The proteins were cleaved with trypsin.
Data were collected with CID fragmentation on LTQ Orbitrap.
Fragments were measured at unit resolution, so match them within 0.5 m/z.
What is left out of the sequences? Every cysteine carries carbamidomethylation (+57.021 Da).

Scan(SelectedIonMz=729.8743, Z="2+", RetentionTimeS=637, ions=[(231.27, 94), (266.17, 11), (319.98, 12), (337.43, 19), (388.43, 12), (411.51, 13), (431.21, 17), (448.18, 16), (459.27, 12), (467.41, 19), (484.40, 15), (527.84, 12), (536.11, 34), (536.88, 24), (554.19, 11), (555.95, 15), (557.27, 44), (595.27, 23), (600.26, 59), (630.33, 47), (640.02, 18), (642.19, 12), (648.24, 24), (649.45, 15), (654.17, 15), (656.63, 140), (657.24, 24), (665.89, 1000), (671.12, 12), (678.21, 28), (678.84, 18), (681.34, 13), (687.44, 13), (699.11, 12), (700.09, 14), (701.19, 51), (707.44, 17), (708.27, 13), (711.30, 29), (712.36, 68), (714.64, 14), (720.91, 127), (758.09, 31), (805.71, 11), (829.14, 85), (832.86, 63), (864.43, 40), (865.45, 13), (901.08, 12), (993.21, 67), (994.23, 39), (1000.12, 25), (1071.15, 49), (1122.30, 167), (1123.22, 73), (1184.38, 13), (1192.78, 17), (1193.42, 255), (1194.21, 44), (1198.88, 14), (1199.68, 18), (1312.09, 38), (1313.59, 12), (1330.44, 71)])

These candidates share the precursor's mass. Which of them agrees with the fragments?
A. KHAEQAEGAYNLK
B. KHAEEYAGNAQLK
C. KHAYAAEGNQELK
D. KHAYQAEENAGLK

Choice B (KHAEEYAGNAQLK). Match counts for b and y ions: 12 for A, 21 for B, 11 for C and 13 for D.

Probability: 0.99
Labelled peaks: 665.89 (y12++), 1193.42 (y11+), 1122.30 (y10+), 656.63 (b12++ or y12-H2O++), 720.91 (p-H2O++), 829.14 (b7+), 1123.22 (y10+ isotope), 1330.44 (y12+), 993.21 (y9+), 600.26 (b11++), 701.19 (y7+), 1071.15 (b10+), 994.23 (y9+ isotope), 536.11 (b10++), 758.09 (b6+), 1000.12 (b9+), 595.27 (b5+)